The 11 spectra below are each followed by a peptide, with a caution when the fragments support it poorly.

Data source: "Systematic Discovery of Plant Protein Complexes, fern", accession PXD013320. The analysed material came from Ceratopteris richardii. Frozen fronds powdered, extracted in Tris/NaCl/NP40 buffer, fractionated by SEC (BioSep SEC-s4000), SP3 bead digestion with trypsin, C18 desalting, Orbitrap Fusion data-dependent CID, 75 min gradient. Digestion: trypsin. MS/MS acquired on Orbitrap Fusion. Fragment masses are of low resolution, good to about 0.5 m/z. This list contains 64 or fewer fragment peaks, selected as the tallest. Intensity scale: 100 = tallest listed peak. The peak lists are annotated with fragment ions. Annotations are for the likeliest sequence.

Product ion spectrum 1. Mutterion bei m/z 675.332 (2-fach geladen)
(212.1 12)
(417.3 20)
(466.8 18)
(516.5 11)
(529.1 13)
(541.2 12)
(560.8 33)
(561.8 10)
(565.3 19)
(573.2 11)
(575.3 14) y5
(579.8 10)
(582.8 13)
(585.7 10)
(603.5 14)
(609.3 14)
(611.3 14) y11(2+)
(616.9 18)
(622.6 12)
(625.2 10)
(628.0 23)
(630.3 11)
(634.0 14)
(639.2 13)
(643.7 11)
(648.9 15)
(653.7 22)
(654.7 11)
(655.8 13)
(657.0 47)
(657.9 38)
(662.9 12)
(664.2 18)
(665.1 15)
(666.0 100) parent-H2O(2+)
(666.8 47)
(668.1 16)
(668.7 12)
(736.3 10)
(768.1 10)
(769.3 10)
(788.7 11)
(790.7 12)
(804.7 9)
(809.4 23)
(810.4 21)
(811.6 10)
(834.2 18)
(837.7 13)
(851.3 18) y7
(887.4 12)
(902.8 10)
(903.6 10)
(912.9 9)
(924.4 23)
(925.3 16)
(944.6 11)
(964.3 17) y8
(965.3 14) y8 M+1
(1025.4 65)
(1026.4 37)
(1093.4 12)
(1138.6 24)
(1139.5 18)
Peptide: AGASVLFEDPESK
Chance of being right: 40%
Not ruled out: PNITDAEYDALK, 30%
Another sequence also explains some of the peaks.
Precursor neutral mass: 1348.649 Da

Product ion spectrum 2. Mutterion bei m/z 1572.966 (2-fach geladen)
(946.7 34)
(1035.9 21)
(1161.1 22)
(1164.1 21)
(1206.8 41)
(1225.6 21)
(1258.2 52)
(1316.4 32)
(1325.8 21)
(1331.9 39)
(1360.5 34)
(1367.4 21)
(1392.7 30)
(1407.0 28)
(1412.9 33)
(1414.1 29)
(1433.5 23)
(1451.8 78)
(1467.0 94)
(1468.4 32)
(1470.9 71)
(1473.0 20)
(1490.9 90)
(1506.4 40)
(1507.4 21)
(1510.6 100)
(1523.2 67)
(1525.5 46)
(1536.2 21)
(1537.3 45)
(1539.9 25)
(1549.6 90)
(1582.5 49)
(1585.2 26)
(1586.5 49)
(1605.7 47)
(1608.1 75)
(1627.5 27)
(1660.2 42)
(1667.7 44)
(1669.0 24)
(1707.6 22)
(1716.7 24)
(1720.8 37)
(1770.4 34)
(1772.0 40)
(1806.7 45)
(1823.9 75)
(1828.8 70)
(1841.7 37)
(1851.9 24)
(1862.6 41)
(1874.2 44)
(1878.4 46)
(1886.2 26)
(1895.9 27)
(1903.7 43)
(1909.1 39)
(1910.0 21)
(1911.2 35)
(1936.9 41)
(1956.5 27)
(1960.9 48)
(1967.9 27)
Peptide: unassigned
Precursor neutral mass: 3143.917 Da

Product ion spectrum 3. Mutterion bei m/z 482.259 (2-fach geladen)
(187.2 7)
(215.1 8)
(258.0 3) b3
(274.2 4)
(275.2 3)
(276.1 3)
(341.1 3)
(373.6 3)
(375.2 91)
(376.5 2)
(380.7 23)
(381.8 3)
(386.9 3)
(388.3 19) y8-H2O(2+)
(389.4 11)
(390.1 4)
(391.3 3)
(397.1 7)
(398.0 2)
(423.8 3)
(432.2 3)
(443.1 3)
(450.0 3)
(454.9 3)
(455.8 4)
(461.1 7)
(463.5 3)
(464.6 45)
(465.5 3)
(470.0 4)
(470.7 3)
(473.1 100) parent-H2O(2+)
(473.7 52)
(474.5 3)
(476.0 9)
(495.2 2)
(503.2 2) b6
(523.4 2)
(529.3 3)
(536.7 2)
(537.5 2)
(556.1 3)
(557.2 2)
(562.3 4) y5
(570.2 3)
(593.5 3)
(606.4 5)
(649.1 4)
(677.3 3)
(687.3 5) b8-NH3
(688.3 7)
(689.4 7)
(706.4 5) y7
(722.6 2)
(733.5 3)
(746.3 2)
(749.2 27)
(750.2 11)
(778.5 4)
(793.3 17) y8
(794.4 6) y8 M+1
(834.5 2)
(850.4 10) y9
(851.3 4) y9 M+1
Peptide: LGSGSTNSIK
Chance of being right: 80%
Precursor neutral mass: 962.503 Da

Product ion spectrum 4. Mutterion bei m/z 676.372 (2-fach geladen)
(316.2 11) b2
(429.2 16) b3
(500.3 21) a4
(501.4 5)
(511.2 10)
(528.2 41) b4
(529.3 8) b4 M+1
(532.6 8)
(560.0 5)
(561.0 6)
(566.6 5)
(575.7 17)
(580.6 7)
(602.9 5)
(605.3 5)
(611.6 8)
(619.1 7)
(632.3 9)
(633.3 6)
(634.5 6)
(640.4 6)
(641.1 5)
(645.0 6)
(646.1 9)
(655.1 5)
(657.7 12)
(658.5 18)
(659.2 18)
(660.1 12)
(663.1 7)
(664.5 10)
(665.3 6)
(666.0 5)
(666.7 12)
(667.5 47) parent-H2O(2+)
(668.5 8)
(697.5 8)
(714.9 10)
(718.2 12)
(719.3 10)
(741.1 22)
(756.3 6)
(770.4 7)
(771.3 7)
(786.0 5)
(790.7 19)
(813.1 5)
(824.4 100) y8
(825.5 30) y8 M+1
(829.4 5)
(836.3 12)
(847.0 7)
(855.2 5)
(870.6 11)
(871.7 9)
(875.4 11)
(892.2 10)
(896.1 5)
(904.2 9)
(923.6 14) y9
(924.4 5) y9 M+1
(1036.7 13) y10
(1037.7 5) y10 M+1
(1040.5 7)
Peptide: WEIVPVEVPGAR
Chance of being right: 45%
Precursor neutral mass: 1350.729 Da

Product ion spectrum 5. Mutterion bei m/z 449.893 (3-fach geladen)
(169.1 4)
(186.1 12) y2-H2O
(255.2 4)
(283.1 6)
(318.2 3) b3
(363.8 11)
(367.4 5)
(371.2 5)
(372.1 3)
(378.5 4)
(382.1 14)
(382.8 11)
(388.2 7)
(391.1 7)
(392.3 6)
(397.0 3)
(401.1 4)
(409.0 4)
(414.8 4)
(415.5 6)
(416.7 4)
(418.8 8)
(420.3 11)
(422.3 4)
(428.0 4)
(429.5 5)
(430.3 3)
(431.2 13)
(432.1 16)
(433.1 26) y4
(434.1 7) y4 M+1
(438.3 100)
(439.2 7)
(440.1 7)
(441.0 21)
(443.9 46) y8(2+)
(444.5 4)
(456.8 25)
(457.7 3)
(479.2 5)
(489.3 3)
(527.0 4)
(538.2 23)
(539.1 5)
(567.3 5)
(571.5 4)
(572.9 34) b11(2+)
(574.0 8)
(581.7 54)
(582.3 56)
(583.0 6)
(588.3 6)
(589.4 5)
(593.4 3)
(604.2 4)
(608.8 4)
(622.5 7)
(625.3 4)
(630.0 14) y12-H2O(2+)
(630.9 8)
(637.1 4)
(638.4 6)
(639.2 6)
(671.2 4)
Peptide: AVFSGSKHTNDGK
Chance of being right: 65%
Precursor neutral mass: 1346.657 Da

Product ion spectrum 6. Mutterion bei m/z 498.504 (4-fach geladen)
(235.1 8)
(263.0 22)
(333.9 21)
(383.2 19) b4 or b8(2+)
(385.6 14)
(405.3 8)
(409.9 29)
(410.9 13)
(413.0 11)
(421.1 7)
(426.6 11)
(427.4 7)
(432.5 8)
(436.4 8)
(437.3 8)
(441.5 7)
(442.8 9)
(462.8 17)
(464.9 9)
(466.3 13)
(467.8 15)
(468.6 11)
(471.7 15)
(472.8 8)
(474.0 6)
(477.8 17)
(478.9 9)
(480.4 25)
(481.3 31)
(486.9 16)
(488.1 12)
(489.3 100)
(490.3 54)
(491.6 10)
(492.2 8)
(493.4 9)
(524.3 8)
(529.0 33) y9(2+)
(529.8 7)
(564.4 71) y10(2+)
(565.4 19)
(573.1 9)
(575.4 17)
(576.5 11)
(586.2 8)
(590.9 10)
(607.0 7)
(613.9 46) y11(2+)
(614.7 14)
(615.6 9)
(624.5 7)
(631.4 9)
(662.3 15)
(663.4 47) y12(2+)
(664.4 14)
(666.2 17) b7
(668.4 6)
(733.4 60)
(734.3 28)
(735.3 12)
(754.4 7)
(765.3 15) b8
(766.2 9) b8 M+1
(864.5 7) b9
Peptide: MHGGGPEVVAGRPLDHAYK
Chance of being right: 85%
Matched intensity: 24%
Organism: Ceratopteris richardii
Precursor neutral mass: 1989.987 Da
Order not shown by the fragments: M1-E7, G11-K19

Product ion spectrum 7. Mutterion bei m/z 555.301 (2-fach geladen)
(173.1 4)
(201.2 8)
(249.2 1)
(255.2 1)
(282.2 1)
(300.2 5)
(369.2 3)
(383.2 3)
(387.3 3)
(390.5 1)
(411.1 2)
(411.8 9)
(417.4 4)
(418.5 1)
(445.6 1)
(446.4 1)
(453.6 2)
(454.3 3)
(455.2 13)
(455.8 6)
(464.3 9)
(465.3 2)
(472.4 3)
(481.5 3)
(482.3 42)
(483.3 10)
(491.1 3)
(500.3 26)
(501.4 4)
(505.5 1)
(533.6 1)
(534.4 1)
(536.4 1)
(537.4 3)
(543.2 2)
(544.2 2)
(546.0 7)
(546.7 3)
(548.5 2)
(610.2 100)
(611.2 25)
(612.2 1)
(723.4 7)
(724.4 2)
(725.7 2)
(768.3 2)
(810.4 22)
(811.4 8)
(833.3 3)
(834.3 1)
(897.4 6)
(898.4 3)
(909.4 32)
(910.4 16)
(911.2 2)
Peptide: no reliable match
Precursor neutral mass: 1108.587 Da

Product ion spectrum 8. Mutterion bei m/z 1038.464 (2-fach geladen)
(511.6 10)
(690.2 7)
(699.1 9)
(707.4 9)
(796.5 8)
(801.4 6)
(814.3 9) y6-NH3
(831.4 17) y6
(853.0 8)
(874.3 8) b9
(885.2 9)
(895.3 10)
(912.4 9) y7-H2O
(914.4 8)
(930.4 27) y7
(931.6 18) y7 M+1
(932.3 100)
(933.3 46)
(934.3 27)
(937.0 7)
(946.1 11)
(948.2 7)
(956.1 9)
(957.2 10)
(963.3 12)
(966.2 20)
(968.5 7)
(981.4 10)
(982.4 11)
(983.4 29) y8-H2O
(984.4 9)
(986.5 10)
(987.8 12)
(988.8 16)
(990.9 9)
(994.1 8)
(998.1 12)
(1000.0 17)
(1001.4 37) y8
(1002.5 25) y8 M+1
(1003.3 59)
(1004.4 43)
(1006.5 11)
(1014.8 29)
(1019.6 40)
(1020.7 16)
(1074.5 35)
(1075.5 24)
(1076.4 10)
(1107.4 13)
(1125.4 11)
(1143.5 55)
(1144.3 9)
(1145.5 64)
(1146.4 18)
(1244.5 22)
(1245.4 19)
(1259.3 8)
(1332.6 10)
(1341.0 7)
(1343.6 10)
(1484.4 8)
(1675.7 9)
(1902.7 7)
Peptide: STADTDLAVNSAVVDM[Oxidation]YC[Carbamidomethyl]K
Chance of being right: 30%
Precursor neutral mass: 2074.913 Da

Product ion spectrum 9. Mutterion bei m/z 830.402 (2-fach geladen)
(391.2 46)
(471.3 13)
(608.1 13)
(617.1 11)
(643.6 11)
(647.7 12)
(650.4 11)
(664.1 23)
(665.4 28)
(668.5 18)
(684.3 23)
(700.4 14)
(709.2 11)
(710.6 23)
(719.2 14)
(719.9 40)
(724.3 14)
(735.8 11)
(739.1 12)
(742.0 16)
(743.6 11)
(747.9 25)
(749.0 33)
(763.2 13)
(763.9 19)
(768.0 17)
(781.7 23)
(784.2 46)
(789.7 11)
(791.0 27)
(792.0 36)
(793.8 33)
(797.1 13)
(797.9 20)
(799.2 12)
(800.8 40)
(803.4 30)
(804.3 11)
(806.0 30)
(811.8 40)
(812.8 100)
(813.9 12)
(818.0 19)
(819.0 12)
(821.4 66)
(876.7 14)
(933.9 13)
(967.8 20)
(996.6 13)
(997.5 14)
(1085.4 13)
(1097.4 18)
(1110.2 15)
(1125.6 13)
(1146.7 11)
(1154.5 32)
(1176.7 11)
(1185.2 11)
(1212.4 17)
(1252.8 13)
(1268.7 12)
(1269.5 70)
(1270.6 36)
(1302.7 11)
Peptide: unknown
Precursor neutral mass: 1658.789 Da

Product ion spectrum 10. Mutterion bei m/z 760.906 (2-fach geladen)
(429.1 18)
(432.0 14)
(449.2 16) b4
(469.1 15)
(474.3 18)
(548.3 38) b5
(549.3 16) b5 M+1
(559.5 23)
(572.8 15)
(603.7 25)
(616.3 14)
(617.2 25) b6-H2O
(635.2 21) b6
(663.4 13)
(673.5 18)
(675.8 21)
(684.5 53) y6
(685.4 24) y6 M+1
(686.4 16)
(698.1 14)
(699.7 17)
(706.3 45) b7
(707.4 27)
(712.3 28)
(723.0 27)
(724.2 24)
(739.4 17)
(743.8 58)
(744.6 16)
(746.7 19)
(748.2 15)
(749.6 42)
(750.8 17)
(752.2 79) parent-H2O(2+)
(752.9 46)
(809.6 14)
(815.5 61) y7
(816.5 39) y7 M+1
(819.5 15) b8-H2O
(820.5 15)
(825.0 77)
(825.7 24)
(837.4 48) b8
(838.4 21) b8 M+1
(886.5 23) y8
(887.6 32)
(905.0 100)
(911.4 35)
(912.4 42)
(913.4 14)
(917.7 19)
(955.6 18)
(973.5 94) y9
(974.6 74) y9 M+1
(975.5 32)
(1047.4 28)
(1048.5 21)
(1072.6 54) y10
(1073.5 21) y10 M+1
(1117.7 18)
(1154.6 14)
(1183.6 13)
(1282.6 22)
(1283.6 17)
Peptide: GDLYVSAMPVDILK
Chance of being right: 90%
Matched intensity: 41%
Organism: Ceratopteris richardii
Precursor neutral mass: 1519.797 Da
Order not shown by the fragments: G1-Y4, P9-K14

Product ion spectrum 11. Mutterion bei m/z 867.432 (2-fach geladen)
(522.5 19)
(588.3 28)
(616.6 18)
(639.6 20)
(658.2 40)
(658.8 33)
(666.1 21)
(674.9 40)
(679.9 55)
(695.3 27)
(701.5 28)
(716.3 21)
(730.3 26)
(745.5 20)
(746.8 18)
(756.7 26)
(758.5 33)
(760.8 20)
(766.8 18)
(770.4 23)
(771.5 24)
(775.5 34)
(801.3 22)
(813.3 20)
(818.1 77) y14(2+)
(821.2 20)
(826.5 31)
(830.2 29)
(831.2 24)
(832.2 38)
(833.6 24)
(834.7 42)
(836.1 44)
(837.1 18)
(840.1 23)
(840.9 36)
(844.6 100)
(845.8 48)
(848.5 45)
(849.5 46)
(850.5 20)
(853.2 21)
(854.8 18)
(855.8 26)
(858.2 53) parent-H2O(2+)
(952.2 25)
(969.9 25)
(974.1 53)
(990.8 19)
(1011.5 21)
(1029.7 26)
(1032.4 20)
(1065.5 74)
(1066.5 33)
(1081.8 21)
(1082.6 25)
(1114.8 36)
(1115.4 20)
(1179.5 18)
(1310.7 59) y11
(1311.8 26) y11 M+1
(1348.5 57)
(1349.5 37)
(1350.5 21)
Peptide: VPNITQESFDDEVLK
Chance of being right: 35%
Precursor neutral mass: 1732.849 Da